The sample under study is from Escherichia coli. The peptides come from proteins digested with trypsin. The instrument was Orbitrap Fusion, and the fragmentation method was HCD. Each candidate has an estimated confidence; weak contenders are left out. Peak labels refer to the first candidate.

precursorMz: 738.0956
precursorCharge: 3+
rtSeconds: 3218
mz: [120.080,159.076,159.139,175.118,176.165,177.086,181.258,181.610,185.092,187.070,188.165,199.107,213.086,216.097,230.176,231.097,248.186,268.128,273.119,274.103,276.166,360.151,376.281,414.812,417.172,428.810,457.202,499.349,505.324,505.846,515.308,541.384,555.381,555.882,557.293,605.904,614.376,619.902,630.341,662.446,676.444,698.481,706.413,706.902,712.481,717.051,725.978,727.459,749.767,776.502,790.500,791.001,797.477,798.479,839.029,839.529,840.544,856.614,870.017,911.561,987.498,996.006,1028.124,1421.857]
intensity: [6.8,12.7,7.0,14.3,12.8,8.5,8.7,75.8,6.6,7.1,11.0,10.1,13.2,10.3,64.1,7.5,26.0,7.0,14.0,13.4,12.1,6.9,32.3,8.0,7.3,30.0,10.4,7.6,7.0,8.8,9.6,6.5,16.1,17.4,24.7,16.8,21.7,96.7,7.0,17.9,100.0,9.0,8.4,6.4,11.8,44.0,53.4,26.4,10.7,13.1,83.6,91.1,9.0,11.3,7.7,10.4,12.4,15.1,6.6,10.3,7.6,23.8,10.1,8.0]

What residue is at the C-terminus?
Glycine, written G.

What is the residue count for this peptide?
Residue count: 18.

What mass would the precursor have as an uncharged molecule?
Neutral mass = 3 × (m/z − 1.00728) = 2211.265 Da.

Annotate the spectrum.
177.086	y2 +TG
499.349	b3 +(tmt)-GVL
856.614	b4 +K(tmt)
428.810	b4 2+
505.846	b6 2+ +PG
555.381	b7 2+ +V
619.902	b8 2+ +E
676.444	b9 2+ +L
725.978	b10 2+ +V
790.500	b11 2+ +E
839.029	b12 2+ +P
159.076	y2-H2O
273.119	y3-H2O
274.103	y3-NH3
417.172	y5-H2O
555.882	b7 2+ isotope
791.001	b11 2+ isotope
839.529	b12 2+ isotope

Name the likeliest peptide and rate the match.
(tmt)-GVLK(tmt)PGVELVEPTSGNTG - 99%

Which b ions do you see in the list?
b3, b4, b6, b7, b8, b9, b10, b11 and b12.